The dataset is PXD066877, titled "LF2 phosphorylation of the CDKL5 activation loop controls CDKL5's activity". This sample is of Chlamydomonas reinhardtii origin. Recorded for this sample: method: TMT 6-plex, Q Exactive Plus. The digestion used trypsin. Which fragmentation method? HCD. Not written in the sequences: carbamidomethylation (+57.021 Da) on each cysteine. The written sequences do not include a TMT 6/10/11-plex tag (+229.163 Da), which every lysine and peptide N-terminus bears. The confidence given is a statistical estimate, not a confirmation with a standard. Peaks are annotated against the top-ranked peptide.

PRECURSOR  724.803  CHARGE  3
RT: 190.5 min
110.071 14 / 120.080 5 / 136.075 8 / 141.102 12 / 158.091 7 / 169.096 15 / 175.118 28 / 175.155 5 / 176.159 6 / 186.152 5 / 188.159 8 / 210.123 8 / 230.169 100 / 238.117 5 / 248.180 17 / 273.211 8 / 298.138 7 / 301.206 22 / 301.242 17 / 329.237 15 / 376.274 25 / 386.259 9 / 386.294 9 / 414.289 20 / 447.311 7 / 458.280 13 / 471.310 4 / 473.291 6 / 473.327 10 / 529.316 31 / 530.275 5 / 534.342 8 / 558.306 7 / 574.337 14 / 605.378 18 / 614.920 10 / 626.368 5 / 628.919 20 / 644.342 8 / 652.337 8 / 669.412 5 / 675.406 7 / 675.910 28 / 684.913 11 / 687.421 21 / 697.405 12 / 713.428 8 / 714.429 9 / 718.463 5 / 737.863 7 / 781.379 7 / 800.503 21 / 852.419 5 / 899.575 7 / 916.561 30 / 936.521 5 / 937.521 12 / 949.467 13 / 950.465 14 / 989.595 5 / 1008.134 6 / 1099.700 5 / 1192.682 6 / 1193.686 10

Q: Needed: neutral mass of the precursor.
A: Taking the proton mass 1.00728 off the m/z and then multiplying by 3 gives 2171.387 Da.

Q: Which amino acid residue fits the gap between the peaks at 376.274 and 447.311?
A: The residue matching the gap of 71.037 is alanine (A), residue mass 71.037.

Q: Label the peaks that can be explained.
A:
ion	m/z
y1 +K	376.274
y2 +A	447.311
y3 +S	534.342
y4 +A	605.378
y5 +I	718.463
y7 +PT	916.561
b1 +V	329.237
b2 +G	386.259
b3 +S	473.291
b4 +T	574.337
b5 +L	687.421
b6 +I	800.503
b7 +V	899.575
b8++ +K	628.919
b5-H2O	669.412
a1	301.242
whole tag	230.169

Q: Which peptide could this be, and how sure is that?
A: VGSTLIVKPTIASAK
P(correct): 99%

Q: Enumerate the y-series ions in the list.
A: y1, y2, y3, y4, y5 and y7.

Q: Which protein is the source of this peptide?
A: Uncharacterized protein (CHLRE_09g392867v5, A0A2K3DCH9), residues 3196 to 3210 (not unique: other genes encoding it, 1).

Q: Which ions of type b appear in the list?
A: b1, b2, b3, b4, b5, b6, b7 and b8.

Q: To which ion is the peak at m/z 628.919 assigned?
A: You are looking at b8++ at m/z 628.919, which corresponds to the first 8 residues (VGSTLIVK), charge 2+.